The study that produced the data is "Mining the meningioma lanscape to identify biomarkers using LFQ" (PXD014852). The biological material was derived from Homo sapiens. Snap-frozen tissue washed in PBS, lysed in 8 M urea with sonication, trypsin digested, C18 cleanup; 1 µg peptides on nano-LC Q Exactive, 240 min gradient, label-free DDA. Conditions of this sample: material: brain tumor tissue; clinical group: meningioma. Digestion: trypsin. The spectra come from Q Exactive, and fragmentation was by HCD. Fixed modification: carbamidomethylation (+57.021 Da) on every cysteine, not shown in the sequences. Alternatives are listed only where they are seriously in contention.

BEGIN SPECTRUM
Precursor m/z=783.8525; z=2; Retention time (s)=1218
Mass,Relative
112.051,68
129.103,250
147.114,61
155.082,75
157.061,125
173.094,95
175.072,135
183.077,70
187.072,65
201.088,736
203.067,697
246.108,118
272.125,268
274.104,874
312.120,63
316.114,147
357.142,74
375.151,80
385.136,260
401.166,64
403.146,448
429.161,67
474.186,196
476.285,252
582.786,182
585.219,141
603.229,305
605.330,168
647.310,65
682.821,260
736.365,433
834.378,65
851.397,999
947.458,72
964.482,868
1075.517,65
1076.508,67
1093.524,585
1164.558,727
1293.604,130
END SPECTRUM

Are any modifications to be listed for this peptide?
No modification to report.

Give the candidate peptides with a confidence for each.
SDAEAEIDMENSKK
Match probability: 0.99
Alternatives: none

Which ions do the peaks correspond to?
129.103 -> y1-H2O+ | 147.114 -> y1+ | 173.094 -> int(AE-CO) | 175.072 -> a2+ | 183.077 -> int(AE-H2O) | 187.072 -> int(DA) | 201.088 -> int(AE) | 203.067 -> b2+ | 246.108 -> a3+ | 272.125 -> int(AEA) | 274.104 -> b3+ | 316.114 -> int(DAE) | 375.151 -> a4+ | 385.136 -> b4-H2O+ | 401.166 -> int(AEAE) | 403.146 -> b4+ | 474.186 -> b5+ | 476.285 -> y4+ | 582.786 -> y10++ | 585.219 -> b6-H2O+ | 603.229 -> b6+ | 605.330 -> y5+ | 647.310 -> y11++ | 682.821 -> y12++ | 736.365 -> y6+ | 834.378 -> y7-NH3+ | 851.397 -> y7+ | 947.458 -> y8-NH3+ | 964.482 -> y8+ | 1075.517 -> y9-H2O+ | 1076.508 -> y9-NH3+ | 1093.524 -> y9+ | 1164.558 -> y10+ | 1293.604 -> y11+

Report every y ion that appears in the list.
y1, y4, y5, y6, y7, y8, y9, y10, y11 and y12.

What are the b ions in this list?
b2, b3, b4, b5 and b6.

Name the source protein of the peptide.
Talin-2 (TLN2, Q9Y4G6), residues 845 to 858.

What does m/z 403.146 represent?
The ion at m/z 403.146 is b4+, corresponding to the first 4 residues (SDAE), charge 1+.